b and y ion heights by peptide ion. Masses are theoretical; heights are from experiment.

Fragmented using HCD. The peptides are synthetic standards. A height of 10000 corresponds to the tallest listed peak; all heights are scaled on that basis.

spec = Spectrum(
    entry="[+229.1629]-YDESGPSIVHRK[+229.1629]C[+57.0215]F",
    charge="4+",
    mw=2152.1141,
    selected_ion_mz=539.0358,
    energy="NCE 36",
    peaks=[(166.0863,900,"y1"),(359.2059,700,"y6(3+)"),(393.2336,1100,"b1"),(420.2416,600,"y4(2+)"),(458.2622,2700,"y9(3+)"),(477.2694,500,"y10(3+)"),(488.7711,2700,"y5(2+)"),(508.2605,6299,"b2"),(538.3052,6099,"y6(2+)"),(594.8473,4299,"y7(2+)"),(637.3031,4800,"b3"),(638.3633,10000,"y8(2+)"),(686.8897,7100,"y9(2+)"),(715.4004,3301,"y10(2+)"),(724.3351,2200,"b4"),(758.9164,1000,"y11(2+)"),(781.3566,3601,"b5"),(965.4413,300,"b7")]
)

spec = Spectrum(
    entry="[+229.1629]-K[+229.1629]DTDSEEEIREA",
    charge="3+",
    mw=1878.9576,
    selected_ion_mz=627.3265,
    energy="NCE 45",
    peaks=[(219.0975,200,"y2"),(294.2177,1100,"b1(2+)"),(351.7312,10000,"b2(2+)"),(375.1987,1600,"y3"),(402.2550,600,"b3(2+)"),(459.7685,10000,"b4(2+)"),(488.2827,7500,"y4"),(503.2845,3201,"b5(2+)"),(567.8058,6201,"b6(2+)"),(587.4281,300,"b1"),(617.3253,1899,"y5"),(632.3271,6699,"b7(2+)"),(696.8484,3601,"b8(2+)"),(702.4550,300,"b2"),(746.3679,2000,"y6"),(753.3904,700,"b9(2+)"),(875.4105,600,"y7"),(918.5297,500,"b4"),(962.4425,4399,"y8"),(1077.4695,700,"y9"),(1134.6042,300,"b6"),(1178.5172,1500,"y10"),(1263.6469,400,"b7"),(1293.5441,600,"y11"),(1392.6895,200,"b8")]
)

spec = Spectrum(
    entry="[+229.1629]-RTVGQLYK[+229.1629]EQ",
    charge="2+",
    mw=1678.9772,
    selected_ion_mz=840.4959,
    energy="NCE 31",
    peaks=[(147.0764,435,"y1"),(386.2713,2610,"b1"),(487.3190,870,"b2"),(586.3874,435,"b3"),(633.3769,1740,"y3"),(702.9400,4783,"b8(2+)"),(767.4613,10000,"b9(2+)"),(771.4675,435,"b5"),(796.4402,1740,"y4"),(884.5515,435,"b6"),(909.5243,435,"y5"),(1047.6149,870,"b7"),(1094.6044,870,"y7"),(1193.6727,435,"y8"),(1294.7205,1305,"y9")]
)

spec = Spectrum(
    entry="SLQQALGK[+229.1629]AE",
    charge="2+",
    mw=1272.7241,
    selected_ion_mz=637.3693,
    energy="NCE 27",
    peaks=[(148.0604,200,"y1"),(201.1234,800,"b2"),(219.0975,200,"y2"),(329.1819,1000,"b3"),(373.7341,300,"y5(2+)"),(409.2527,200,"y6(2+)"),(457.2405,900,"b4"),(473.2820,300,"y7(2+)"),(537.3113,900,"y8(2+)"),(563.8427,700,"b9(2+)"),(576.3555,1200,"y3"),(633.3769,10000,"y4"),(641.3617,900,"b6"),(698.3832,200,"b7"),(746.4610,7598,"y5"),(817.4981,5801,"y6"),(945.5566,3601,"y7"),(1073.6152,500,"y8")]
)

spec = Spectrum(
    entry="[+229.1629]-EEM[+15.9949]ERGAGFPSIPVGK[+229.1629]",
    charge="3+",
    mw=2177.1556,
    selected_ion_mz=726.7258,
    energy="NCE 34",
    peaks=[(315.2128,3501,"y4(2+)"),(359.2128,700,"b1"),(371.7549,200,"y5(2+)"),(376.2757,1000,"y1"),(433.2972,3899,"y2"),(460.7209,300,"b5(2+)"),(463.7972,300,"y7(2+)"),(488.2554,500,"b2"),(532.3656,1500,"y3"),(553.2609,200,"b8(2+)"),(626.7951,600,"b9(2+)"),(629.4184,10000,"y4"),(675.3215,300,"b10(2+)"),(707.9221,500,"y12(2+)"),(718.8375,1899,"b11(2+)"),(742.5024,400,"y5"),(772.4434,300,"y13(2+)"),(775.3795,1000,"b12(2+)"),(829.5345,200,"y6"),(873.4401,100,"b14(2+)"),(926.5872,600,"y7")]
)

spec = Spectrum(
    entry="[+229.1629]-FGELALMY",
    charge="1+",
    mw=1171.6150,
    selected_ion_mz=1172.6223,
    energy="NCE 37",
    peaks=[(377.2386,1400,"b1"),(434.2601,1300,"b2"),(563.3027,10000,"b3"),(676.3867,6802,"b4"),(747.4238,7300,"b5"),(860.5079,1899,"b6"),(991.5484,300,"b7")]
)

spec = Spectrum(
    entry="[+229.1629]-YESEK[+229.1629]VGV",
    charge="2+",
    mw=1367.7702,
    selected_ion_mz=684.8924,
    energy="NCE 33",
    peaks=[(393.2336,2700,"b1"),(522.2761,3999,"b2"),(548.3080,6299,"b5(2+)"),(597.8422,10000,"b6(2+)"),(609.3082,800,"b3"),(626.3529,5498,"b7(2+)"),(631.4340,2200,"y4"),(738.3508,2400,"b4"),(760.4766,800,"y5"),(847.5087,3201,"y6"),(976.5513,3201,"y7")]
)

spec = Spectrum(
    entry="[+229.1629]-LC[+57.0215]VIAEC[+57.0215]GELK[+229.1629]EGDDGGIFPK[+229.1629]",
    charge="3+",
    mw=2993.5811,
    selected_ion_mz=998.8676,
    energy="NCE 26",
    peaks=[(343.2543,1111,"b1"),(376.2757,555,"y1"),(473.3285,3889,"y2"),(602.3533,555,"b3"),(620.3969,1111,"y3"),(715.4374,1111,"b4"),(847.5239,5557,"y6"),(866.4805,1666,"b11(2+)"),(867.4955,1111,"y12(2+)"),(915.5171,1111,"b6"),(931.0018,2222,"b12(2+)"),(960.5276,555,"y14(2+)"),(962.5508,2778,"y7"),(1017.0260,6113,"b14(2+)"),(1040.5428,1111,"y15(2+)"),(1074.5396,10000,"b15(2+)"),(1075.5477,1111,"b7"),(1105.0642,555,"y16(2+)"),(1131.5609,1111,"b17(2+)"),(1134.5992,1111,"y9"),(1140.5828,2222,"y17(2+)"),(1188.1030,2222,"b18(2+)"),(1197.1248,1111,"y18(2+)"),(1246.6589,555,"y19(2+)"),(1261.6118,3889,"b9"),(1263.6418,555,"y10"),(1326.6743,1666,"y20(2+)")]
)

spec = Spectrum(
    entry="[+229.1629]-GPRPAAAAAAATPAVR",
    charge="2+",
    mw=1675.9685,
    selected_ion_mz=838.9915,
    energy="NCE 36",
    peaks=[(175.1190,10000,"y1"),(274.1874,600,"y2"),(287.1917,1801,"b1"),(442.2773,2500,"y4"),(496.7956,2000,"b9(2+)"),(532.3141,4900,"b10(2+)"),(540.3455,2900,"b3"),(567.8327,8101,"b11(2+)"),(618.3565,5898,"b12(2+)"),(702.4015,2800,"b14(2+)"),(751.9357,1500,"b15(2+)"),(756.4363,700,"y8"),(827.4734,900,"y9"),(898.5105,800,"y10"),(1063.6210,1000,"b10"),(1134.6581,900,"b11"),(1137.6375,4700,"y13"),(1235.7058,2900,"b12"),(1502.8641,1200,"b15")]
)

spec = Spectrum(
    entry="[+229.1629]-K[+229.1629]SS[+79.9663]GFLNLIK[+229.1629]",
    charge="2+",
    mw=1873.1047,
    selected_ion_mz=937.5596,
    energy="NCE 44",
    peaks=[(376.2757,10000,"y1"),(415.2891,400,"y5(2+)"),(489.3598,2900,"y2"),(517.3340,700,"y7(2+)"),(587.4281,6001,"b1"),(602.4438,1300,"y3"),(674.4601,900,"b2"),(716.4868,1200,"y4"),(1033.6608,700,"y7")]
)

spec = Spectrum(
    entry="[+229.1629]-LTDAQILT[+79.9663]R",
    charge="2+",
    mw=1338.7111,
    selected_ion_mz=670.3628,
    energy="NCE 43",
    peaks=[(175.1190,4800,"y1"),(343.2543,3799,"b1"),(444.3019,1400,"b2"),(559.3289,10000,"b3"),(630.3660,5601,"b4"),(758.4246,8301,"b5"),(871.5087,1500,"b6"),(984.5927,300,"b7")]
)

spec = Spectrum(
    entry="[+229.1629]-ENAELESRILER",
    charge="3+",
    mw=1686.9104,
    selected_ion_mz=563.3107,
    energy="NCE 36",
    peaks=[(175.1190,6001,"y1"),(304.1616,600,"y2"),(343.7190,200,"y5(2+)"),(359.2128,900,"b1"),(387.2350,10000,"y6(2+)"),(417.2456,1100,"y3"),(451.7563,200,"y7(2+)"),(473.2557,1801,"b2"),(508.2984,3999,"y8(2+)"),(530.3297,1899,"y4"),(544.2928,3301,"b3"),(572.8196,200,"y9(2+)"),(579.8013,1700,"b8(2+)"),(608.3383,400,"y10(2+)"),(636.3433,700,"b9(2+)"),(665.3597,1500,"y11(2+)"),(673.3354,7202,"b4"),(692.8853,1200,"b10(2+)"),(757.4066,4900,"b11(2+)"),(773.4628,200,"y6"),(786.4195,2200,"b5"),(915.4621,3000,"b6"),(1002.4941,200,"b7"),(1329.7122,200,"y11")]
)

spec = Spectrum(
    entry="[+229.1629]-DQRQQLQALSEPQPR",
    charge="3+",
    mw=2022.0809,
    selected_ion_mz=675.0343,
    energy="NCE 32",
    peaks=[(175.1190,5000,"y1"),(345.1971,5000,"b1"),(497.2831,10000,"y4"),(713.3577,2500,"y6"),(763.9099,5000,"b11(2+)"),(839.9528,2500,"y14(2+)"),(897.4789,5000,"y8")]
)